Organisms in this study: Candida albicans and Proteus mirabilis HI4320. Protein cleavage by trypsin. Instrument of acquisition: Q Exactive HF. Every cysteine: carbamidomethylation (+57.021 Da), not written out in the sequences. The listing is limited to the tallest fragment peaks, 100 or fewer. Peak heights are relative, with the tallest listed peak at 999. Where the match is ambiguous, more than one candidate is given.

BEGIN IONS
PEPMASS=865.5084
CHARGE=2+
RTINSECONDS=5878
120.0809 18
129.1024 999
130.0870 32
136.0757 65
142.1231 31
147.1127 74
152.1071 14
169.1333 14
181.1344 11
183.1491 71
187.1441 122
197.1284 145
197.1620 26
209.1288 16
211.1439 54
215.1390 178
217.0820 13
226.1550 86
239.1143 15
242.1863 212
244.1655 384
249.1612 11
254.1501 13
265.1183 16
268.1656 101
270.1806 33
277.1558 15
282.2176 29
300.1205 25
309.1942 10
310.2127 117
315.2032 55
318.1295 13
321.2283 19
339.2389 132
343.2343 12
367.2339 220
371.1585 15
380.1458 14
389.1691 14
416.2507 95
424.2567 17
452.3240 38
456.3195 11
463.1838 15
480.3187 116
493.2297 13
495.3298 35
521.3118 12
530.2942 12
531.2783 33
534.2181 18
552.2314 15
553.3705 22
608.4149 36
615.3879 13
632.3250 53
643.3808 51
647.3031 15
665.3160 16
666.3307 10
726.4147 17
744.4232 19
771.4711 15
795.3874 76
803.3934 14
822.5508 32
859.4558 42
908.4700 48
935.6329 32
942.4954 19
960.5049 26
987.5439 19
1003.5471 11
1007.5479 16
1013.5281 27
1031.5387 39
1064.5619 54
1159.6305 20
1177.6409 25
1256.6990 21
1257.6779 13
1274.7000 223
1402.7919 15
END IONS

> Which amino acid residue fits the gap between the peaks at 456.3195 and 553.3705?
The peaks are 97.0510 apart, matching proline (P) with residue mass 97.0528.

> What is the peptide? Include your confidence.
LTIKPLGVIYTDTAPK
Probability correct: 0.99

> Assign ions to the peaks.
y1-H2O 129.10, y1-NH3 130.09, immonium Y 136.08, y1 147.11, a2 187.14, b2-H2O 197.13, b2 215.14, y2-H2O 226.16, y2 244.17, internal PLG 268.17, internal LGV 270.18, internal TDT-H2O 300.12, b3-H2O 310.21, y3 315.20, internal TDT 318.13, internal IKP 339.24, internal TIK 343.23, internal PLGV 367.23, internal YTD 380.15, internal TDTA 389.17, y4 416.25, internal IKPL 452.32, b4 456.32, internal PLGVI 480.32, internal IYTD 493.23, y5 531.28, b5 553.37, y6 632.33, internal PLGVIY 643.38, y7 795.39, b8 822.55, y8 908.47, b9 935.63, y9 1007.55, y10 1064.56, y11-H2O 1159.63, y11 1177.64, y12-H2O 1256.70, y12-NH3 1257.68, y12 1274.70, y13 1402.79

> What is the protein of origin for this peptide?
Phage replication protein (EP0005, B4EV48, Proteus mirabilis), residues 193 to 208.

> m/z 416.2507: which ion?
m/z 416.2507 is due to y4, that is, the last 4 residues (TAPK), charge 1+.

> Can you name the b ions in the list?
b2, b4, b5, b8 and b9.